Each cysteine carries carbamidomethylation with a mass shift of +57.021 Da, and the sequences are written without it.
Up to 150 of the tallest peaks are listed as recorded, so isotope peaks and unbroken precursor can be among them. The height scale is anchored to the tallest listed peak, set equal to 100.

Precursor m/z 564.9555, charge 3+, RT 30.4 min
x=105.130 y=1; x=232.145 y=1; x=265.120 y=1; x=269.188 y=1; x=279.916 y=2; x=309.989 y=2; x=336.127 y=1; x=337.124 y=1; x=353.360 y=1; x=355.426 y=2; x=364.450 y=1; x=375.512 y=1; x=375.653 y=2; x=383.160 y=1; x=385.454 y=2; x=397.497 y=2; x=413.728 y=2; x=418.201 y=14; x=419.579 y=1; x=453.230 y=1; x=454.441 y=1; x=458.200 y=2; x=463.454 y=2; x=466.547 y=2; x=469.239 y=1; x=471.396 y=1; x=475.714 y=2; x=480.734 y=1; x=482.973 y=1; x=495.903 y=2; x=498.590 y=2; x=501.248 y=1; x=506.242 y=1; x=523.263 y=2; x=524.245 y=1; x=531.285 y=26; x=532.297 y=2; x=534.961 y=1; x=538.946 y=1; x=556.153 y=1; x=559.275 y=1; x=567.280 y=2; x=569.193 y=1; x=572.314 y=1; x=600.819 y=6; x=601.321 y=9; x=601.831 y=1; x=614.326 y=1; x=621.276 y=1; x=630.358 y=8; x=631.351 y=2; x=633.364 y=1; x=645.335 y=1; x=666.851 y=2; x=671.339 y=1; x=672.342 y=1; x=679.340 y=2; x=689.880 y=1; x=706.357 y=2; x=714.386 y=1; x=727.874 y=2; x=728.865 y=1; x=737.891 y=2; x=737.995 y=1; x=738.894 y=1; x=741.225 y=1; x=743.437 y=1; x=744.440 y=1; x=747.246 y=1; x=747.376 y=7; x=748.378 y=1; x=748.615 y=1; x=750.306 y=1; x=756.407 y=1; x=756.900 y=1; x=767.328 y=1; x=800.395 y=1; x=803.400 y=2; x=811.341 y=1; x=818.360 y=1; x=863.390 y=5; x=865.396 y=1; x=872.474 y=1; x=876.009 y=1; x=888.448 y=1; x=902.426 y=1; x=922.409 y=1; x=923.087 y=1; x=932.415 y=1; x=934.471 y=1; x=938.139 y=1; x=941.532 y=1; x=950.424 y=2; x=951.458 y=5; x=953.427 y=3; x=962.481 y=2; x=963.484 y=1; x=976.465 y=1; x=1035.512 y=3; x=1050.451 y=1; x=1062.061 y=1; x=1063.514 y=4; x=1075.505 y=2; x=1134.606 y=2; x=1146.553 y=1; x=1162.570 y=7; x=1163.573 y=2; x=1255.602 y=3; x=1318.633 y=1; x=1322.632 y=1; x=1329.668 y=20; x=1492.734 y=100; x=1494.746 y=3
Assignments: 418.201 y4, 531.285 y5 +L, 630.358 y6 +V, 743.437 y7 +L, 872.474 y8 +E, 572.314 y10²⁺ +RD, 600.819 y11²⁺ +G, 1329.668 y12 +E, 1492.734 y13 +Y, 803.400 y14²⁺ +I, 706.357 b6, 950.424 b8 +DE, 475.714 b8²⁺, 1063.514 b9 +L, 1162.570 b10 +V, 666.851 b12²⁺ +LG, 932.415 b8-H2O, 1035.512 a9, 559.275 parent-NH3³⁺, 458.200 int. EGRD, 744.440 y7 iso1, 1163.573 b10 iso1
Putative peptide: SIYEGRDELVLGEGR (prob. 0.99)
Mods: none | Molecular formula: C72H117N21O26 | Precursor mass error: -1.9 ppm | Matched intensity: 61% | Bonds covered: 12 of 14 | Source protein: SusC-like TonB-dependent receptor (Fjoh_2043, A5FI95)

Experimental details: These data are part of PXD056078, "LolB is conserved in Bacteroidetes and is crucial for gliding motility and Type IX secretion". The sample under study is from Flavobacterium johnsoniae. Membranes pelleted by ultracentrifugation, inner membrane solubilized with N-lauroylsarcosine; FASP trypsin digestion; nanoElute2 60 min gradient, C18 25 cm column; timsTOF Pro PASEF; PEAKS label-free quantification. The peptides result from digestion with trypsin. Data acquired on timsTOF Pro.